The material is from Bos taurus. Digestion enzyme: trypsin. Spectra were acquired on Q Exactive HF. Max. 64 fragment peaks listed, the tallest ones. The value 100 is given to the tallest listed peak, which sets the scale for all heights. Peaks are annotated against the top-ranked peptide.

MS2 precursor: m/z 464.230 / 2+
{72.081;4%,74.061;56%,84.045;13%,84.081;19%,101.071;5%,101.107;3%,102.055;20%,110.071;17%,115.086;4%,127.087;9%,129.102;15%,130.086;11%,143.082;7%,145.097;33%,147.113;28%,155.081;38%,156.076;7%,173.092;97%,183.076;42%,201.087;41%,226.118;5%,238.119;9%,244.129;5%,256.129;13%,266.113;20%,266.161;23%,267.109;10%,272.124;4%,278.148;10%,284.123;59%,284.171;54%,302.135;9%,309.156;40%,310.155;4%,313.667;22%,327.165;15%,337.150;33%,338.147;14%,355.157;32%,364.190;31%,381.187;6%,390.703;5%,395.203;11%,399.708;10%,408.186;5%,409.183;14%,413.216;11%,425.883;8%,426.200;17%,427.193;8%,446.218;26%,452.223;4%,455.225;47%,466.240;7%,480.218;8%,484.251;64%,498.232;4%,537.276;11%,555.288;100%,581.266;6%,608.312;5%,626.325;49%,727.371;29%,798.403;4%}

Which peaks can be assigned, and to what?
y1 +K 147.113, y2 +H 284.171, y3 +E 413.216, y4 +A 484.251, y5 +A 555.288, y5^2 278.148, y6 +A 626.325, y6^2 313.667, y7 +T 727.371, y7^2 364.190, y8 +A 798.403, y8^2 399.708, b2 +EA 201.087, b3 +T 302.135, y1-18 129.102, y1-17 130.086, y2-18 266.161, y3-18 395.203, y4-18 466.240, y5-18 537.276, y6-18 608.312, y8-18^2 390.703, b2-18 183.076, b3-18 284.123, b5-18 426.200, a1 102.055, a2 173.092, precursor-18^2 455.225, internal-AA-28 115.086, internal-AA 143.082, internal-ATA-18 226.118, internal-ATA 244.129, internal-EH 267.109, internal-AAE 272.124, internal-AEH 338.147, internal-AAEH 409.183, Imm-T 74.061, Imm-E-18 84.045, Imm-K-17 84.081, Imm-K 101.107, Imm-H 110.071

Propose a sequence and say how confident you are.
EATAAAEHK
Reliability: 99%